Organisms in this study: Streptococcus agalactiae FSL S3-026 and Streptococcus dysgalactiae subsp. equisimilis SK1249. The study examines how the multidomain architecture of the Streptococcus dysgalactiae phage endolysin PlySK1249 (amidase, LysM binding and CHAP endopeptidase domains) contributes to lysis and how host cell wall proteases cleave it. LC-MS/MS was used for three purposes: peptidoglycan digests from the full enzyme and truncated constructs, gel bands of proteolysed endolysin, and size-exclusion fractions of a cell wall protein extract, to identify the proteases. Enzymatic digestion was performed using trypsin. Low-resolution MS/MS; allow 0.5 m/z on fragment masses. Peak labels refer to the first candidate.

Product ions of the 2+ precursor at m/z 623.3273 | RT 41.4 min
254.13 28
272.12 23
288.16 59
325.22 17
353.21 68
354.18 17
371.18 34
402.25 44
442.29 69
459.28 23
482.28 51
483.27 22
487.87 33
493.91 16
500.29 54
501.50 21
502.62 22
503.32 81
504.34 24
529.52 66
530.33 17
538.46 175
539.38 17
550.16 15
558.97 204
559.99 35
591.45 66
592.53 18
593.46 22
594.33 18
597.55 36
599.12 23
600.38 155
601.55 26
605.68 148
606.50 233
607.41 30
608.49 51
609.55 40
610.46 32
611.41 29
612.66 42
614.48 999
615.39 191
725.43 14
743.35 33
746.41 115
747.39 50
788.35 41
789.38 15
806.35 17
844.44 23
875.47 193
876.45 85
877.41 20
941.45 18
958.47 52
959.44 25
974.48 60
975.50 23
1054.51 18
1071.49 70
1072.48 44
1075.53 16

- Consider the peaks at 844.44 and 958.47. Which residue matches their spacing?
  Between the peaks lies a gap of 114.03, matching asparagine (N), for which the residue mass is 114.04.

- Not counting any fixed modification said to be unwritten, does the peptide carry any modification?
  Nope.

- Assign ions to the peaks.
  {"b3-H2O": 254.13, "b3": 272.12, "y2": 288.16, "b4-H2O": 353.21, "b4-H2O M+1": 354.18, "b4": 371.18, "y3": 402.25, "b5-H2O": 482.28, "b5-H2O M+1": 483.27, "y8^2+": 487.87, "b5": 500.29, "y4": 503.32, "y4 M+1": 504.34, "y9^2+": 538.46, "y5-H2O or a6": 600.38, "p-H2O^2+": 614.48, "b7": 743.35, "y6": 746.41, "y6 M+1": 747.39, "b8": 844.44, "y7": 875.47, "y7 M+1": 876.45, "b9-NH3": 941.45, "b9": 958.47, "b9 M+1": 959.44, "y8": 974.48, "y8 M+1": 975.50, "b10": 1071.49, "b10 M+1": 1072.48}

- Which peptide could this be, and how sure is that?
  GLTVEQDTNLR
Reliability: 99%
Runners-up: none found

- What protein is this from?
  Large ribosomal subunit protein uL10 (rplJ, Q8E4M6, Streptococcus agalactiae), residues 33 to 43.